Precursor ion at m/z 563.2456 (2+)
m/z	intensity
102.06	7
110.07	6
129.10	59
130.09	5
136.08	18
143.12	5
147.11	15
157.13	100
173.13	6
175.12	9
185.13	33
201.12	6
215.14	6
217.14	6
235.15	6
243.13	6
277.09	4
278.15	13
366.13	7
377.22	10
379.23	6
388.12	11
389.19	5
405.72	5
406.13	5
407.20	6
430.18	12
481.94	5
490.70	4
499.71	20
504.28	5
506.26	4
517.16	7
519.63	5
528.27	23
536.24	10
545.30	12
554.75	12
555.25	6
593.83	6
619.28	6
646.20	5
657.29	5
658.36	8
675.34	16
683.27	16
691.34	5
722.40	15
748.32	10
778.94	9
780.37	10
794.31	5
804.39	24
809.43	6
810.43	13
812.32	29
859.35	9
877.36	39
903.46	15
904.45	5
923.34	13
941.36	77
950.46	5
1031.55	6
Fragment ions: a2 at 157.13 | y7 at 941.36 | y1-H2O at 129.10 | y7-CH4SO at 877.36 | b2 at 185.13 | y6 at 812.32 | y5 at 683.27 | y1 at 147.11 | y2 at 278.15 | int EEM(ox)-H2O at 388.12 | y6-CH4SO at 748.32 | y4 at 536.24 | imm(E) at 102.06 | y5-CH4SO at 619.28 | y3 at 407.20 | y6-H2O at 794.31 | y1-NH3 at 130.09 | int EEM(ox) at 406.13 | y3-H2O at 389.19
Best hit: ALEEM(ox)EEMK
Chance of being right: 99%
Molecular formula: C45H76N10O19S2; Monoisotopic mass: 1124.4730 Da; Backbone bonds with an ion: 7 of 8; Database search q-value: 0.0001; Organism: Methanococcus maripaludis; Measured neutral mass: 1124.477 Da
Likely also present: KSDYYKVEGNTVER/3 at m/z 563.28, with y1 at 175.12 | y4 at 504.28 | b5 at 657.29 | y6 at 675.34 | y7 at 804.39 | y8 at 903.46 | y9 at 1031.55

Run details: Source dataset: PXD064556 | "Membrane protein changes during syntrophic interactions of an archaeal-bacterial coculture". Organisms in this study: Nitratidesulfovibrio vulgaris str. Hildenborough and Methanococcus maripaludis S2. Recorded for this sample: treatment: monoculture; material: whole cells; medium: CCMA medium, anaerobic, 37 °C; time: stationary phase. The digestion used trypsin. MS/MS on Orbitrap Exploris 480, fragmentation by HCD.